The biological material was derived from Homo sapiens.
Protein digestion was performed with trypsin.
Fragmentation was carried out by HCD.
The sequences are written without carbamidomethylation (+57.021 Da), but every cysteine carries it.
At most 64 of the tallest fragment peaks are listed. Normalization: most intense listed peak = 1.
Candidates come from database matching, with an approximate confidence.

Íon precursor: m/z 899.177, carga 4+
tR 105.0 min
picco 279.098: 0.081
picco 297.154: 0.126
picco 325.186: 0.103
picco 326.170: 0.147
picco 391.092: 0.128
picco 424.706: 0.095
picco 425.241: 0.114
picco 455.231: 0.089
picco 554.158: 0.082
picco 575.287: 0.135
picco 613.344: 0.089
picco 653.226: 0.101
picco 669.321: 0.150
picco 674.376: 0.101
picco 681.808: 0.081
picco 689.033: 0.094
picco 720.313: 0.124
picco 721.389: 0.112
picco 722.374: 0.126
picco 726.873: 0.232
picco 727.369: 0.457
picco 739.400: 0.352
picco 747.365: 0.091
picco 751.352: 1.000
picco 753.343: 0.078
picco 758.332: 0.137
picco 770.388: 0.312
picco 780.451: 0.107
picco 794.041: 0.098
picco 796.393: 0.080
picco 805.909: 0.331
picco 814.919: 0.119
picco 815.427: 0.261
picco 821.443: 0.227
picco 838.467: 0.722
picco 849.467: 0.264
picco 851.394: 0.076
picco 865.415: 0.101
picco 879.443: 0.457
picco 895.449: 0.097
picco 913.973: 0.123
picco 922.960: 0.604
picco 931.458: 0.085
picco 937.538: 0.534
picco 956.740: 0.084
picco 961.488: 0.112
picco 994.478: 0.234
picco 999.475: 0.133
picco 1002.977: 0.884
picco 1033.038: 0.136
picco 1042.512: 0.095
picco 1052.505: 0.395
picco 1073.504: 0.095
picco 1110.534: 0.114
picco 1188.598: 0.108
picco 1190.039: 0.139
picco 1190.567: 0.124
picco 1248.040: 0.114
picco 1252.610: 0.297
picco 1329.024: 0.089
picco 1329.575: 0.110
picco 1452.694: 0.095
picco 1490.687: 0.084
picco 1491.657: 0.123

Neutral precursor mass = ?
3592.679 Da. Working: subtract the proton mass 1.00728 from the m/z, then multiply by 4.

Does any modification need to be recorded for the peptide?
No.

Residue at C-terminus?
K (lysine).

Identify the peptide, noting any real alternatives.
* DPLVNTVVVYDCDVCSFASPNMHSVLVHYQK: 99%

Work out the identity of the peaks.
y4+ at 575.287 | y8+++ at 325.186 | y12++ at 726.873 | y13++ +S at 770.388 | y14++ +A at 805.909 | y15++ +F at 879.443 | y16++ +S at 922.960 | y17++ +C at 1002.977 | y18++ +V at 1052.505 | y20++ +CD at 1190.039 | b3+ +DPL at 326.170 | b4+ +V at 425.241 | b7+ +NTV at 739.400 | b8+ +V at 838.467 | b9+ +V at 937.538 | b13+ at 1490.687 | y17-NH3++ at 994.478 | b7-H2O+ at 721.389 | b7-NH3+ at 722.374 | b8-NH3+ at 821.443 | YD internal at 279.098 | DCD internal at 391.092 | YDCD internal at 554.158

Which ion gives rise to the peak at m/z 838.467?
Assignment for m/z 838.467: b8+, i.e. the first 8 residues (DPLVNTVV), charge 1+.

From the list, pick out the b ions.
b3, b4, b7, b8, b9 and b13.

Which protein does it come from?
Zinc finger protein 462 (ZNF462, Q96JM2), residues 1021 to 1051.